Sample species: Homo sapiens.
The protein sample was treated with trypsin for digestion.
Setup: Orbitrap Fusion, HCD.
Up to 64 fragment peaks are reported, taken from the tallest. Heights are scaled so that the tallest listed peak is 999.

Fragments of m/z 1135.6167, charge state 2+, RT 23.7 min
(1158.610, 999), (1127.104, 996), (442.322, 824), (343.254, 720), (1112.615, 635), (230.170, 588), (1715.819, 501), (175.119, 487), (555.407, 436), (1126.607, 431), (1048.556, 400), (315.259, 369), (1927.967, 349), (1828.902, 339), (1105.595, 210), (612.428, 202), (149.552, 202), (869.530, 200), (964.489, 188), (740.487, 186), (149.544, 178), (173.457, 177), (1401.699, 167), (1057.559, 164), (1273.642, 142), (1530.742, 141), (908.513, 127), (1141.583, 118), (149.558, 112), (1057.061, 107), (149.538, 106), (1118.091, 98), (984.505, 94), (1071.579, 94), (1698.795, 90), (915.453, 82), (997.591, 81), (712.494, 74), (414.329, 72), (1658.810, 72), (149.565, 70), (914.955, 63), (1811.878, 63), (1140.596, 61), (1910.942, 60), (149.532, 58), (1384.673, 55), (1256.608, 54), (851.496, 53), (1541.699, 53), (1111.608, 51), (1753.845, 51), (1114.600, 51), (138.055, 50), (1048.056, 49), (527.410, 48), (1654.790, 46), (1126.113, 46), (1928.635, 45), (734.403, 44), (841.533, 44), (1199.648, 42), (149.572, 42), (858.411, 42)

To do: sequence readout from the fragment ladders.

The precursor m/z of 1135.6167 at charge 2+ translates to a neutral mass of 2269.219 Da.

From the C-terminus, the y series, with water plus one proton (19.018) as its origin:
y1 175.119: +156.101 = R
y ion 851.496: +676.377 = residues not identified by this step
y ion 908.513: +57.017 = G
y ion 1071.579: +163.066 = Y
y ion 1158.610: +87.031 = S
y ion 1273.642: +115.032 = D
y ion 1401.699: +128.057 = Q
y ion 1530.742: +129.043 = E
y ion 1658.810: +128.068 = Q
y ion 1715.819: +57.009 = G
y ion 1828.902: +113.083 = L/I
y ion 1927.967: +99.065 = V
Taking the last y ion from MH+ leaves 342.26 = L/I with the terminal +229.16

b ladder as read from the N-terminus, with a proton (1.007) as the base:
b1 343.254: +342.247 = L/I with the terminal +229.16
b2 442.322: +99.068 = V
b3 555.407: +113.085 = L/I
b4 612.428: +57.021 = G
b5 740.487: +128.059 = Q
b6 869.530: +129.043 = E
b7 997.591: +128.061 = Q
b8 1112.615: +115.024 = D
b9 1199.648: +87.033 = S

From these steps alone: (+229.16)-LVLGQEQDSYG(676.377 Da)R. L stands for leucine or isoleucine, which have the same mass.

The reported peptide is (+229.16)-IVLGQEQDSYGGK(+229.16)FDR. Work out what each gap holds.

GK(+229.16)FD accounts for the 676.377 gap (calc. 676.375).
Its calculated mass is 2269.211 Da, and the precursor gives 2269.219.

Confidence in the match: firm, 99%
Peak assignments: y1 at 175.119; whole tag at 230.170; a1 at 315.259; b1 at 343.254; a2 at 414.329; b2 at 442.322; a3 at 527.410; b3 at 555.407; b4 at 612.428; a5 at 712.494; b5 at 740.487; a6 at 841.533; y5 at 851.496; y13(2+) at 858.411; b6 at 869.530; y6 at 908.513; y14(2+) at 914.955; y14(2+) iso1 at 915.453; y15(2+) at 964.489; b7 at 997.591; b15(2+) at 1048.556; y7 at 1071.579; b8 at 1112.615; precursor-H2O(2+) at 1126.607; precursor-NH3(2+) at 1127.104; y8-H2O at 1140.596; y8-NH3 at 1141.583; y8 at 1158.610; b9 at 1199.648; y9-NH3 at 1256.608; y9 at 1273.642; y10-NH3 at 1384.673; y10 at 1401.699; y11 at 1530.742; y12 at 1658.810; y13-NH3 at 1698.795; y13 at 1715.819; y14-NH3 at 1811.878; y14 at 1828.902; y15-NH3 at 1910.942; y15 at 1927.967